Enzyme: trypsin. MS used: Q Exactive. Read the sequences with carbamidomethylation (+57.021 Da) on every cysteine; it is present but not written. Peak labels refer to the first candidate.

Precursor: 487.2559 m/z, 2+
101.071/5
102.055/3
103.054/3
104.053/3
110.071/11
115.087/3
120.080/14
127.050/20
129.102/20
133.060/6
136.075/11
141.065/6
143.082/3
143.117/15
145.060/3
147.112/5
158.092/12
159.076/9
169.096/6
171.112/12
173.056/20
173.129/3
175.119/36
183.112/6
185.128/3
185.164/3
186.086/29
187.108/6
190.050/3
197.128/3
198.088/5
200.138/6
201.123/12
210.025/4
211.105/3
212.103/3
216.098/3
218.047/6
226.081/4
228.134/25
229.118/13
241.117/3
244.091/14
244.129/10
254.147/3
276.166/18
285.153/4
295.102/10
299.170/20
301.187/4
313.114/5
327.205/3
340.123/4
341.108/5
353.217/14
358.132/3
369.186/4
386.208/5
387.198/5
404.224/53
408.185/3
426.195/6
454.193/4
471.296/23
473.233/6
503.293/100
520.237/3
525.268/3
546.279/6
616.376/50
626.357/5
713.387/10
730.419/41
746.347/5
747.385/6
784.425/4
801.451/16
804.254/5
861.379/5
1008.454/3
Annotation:
| m/z | ion |
|---|---|
| 503.29 | y4 |
| 404.22 | y3 |
| 616.38 | y5 |
| 730.42 | y6 |
| 175.12 | y1 |
| 186.09 | internal AN |
| 228.13 | internal NL |
| 299.17 | internal ANL |
| 173.06 | b2 |
| 276.17 | y2 |
| 801.45 | y7 |
| 244.09 | b3 |
| 158.09 | y1-NH3 |
| 713.39 | y6-NH3 |
| 200.14 | internal NL-CO |
| 387.20 | y3-NH3 |
| 341.11 | b4-NH3 |
| 101.07 | imm Q |
| 226.08 | b3-H2O |
| 784.43 | y7-NH3 |
| 340.12 | b4-H2O |
| 454.19 | b5-NH3 |
| 145.06 | a2 |
| 216.10 | a3 |
| 358.13 | b4 |
Assignment: GDANLVQTR
Match confidence: 0.99
Elemental formula: C39H68N14O15; Mass error: -1.7 ppm; Matched intensity: 57%; Bond coverage: 7 of 8; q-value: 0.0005; Neutral mass: 972.497 Da